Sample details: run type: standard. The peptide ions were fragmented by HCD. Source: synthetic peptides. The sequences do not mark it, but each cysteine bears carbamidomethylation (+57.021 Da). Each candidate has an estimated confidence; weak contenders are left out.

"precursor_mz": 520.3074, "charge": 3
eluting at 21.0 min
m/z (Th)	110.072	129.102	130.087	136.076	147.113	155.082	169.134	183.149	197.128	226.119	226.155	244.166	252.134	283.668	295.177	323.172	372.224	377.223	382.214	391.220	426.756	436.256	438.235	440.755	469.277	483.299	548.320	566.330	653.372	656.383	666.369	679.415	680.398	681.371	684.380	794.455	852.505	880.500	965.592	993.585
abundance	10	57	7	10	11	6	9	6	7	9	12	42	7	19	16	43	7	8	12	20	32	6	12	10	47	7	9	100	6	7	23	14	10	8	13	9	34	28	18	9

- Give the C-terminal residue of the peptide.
  K, lysine.

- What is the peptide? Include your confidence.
  1. AKSRPGSPVLPPGAPK (high)

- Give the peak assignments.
  566.33: y(6) | 129.10: y(1)-H2O | 469.28: y(5) | 323.17: int(PPGA) | 244.17: y(2) | 852.51: a(9) | 880.50: b(9) | 666.37: b(7)-H2O | 391.22: b(8)++ | 283.67: y(6)++ | 965.59: a(10) | 679.42: y(7) | 684.38: b(7) | 226.16: y(2)-H2O | 438.24: int(PGSPV) | 382.21: b(8)-H2O++ | 147.11: y(1) | 680.40: y(14)++ | 440.76: b(9)++ | 169.13: int(PV-CO) | 993.59: b(10) | 226.12: int(PGA) | 197.13: int(PV) | 656.38: a(7) | 130.09: y(1)-NH3 | 372.22: y(4) | 252.13: int(PPG) | 155.08: int(PG)

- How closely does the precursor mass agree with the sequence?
  Against the calculated m/z of 520.3070, the error is +0.8 ppm.

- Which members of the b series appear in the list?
  b7, b8, b9 and b10.

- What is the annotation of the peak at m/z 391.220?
  m/z 391.220 is b(8)++: the first 8 residues (AKSRPGSP), charge 2+.

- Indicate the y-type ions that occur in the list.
  y1, y2, y4, y5, y6, y7 and y14.